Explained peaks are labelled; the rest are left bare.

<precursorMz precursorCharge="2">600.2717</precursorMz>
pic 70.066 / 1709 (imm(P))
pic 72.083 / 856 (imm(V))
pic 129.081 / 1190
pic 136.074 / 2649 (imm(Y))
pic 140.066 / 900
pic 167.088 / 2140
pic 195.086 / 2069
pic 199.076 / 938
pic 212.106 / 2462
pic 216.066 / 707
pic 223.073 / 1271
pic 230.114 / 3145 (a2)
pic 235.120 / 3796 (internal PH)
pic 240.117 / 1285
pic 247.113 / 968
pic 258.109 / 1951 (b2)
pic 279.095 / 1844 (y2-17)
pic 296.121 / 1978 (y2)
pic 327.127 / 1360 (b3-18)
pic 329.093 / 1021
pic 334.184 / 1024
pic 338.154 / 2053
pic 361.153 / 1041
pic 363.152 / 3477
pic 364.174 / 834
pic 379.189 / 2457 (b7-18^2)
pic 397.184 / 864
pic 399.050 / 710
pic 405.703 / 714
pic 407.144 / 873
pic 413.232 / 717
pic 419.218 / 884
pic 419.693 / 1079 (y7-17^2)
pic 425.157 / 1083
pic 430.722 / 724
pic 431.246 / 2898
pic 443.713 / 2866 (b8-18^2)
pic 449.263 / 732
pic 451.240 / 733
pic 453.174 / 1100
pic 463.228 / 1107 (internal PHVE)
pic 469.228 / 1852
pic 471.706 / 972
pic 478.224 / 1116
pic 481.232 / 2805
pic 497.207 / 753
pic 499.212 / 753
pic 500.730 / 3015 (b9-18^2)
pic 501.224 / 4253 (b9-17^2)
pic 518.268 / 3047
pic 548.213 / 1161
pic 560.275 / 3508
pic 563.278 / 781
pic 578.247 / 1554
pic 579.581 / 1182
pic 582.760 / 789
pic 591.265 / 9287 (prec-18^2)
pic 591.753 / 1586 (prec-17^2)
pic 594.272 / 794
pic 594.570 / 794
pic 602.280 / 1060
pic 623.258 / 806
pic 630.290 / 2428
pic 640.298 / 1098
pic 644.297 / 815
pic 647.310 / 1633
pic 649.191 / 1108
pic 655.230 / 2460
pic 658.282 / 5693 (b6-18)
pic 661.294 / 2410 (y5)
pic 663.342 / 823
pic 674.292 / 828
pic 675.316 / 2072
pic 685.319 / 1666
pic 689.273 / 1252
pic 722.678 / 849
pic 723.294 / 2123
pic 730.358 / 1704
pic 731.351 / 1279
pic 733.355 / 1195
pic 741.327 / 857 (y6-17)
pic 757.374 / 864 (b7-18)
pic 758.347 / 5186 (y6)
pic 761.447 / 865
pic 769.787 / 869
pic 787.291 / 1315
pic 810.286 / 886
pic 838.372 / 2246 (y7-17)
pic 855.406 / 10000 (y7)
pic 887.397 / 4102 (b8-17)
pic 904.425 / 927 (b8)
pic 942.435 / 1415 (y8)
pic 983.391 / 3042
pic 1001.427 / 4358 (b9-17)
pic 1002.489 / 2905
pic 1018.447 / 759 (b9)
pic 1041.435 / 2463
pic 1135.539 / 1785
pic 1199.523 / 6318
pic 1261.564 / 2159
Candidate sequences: {"QESPPHVENY": "almost certain, 99%"}
Monoisotopic mass: 1198.5255 Da
Intensity explained: 44%
Backbone bonds with an ion: 6 of 9
Observed mass: 1198.529 Da

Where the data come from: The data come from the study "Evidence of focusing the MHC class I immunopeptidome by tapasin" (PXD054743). Biological source: Homo sapiens. The study asks whether the peptide-editing chaperone tapasin focuses the MHC class I peptide repertoire toward high-affinity ligands. MHC class I peptides were eluted from 721.220 cells engineered to express tapasin and one of three closely related allomorphs: HLA-B*44:02 (tapasin dependent), HLA-B*44:05 (tapasin independent) or HLA-B*44:05 W147A (tapasin dependent). The peptides of each line were fractionated into pools and analysed by mass spectrometry. Experimental condition: strain: LCL 721.220; material: B-lymphoblast cell line; genotype: HLA-B*44:02 with tapasin; extract: MHC class I immunoaffinity purified peptides, acid eluted; fraction: 7. Which protease was used? None; the peptides were measured undigested. Measurements were performed with TripleTOF 5600 as the instrument.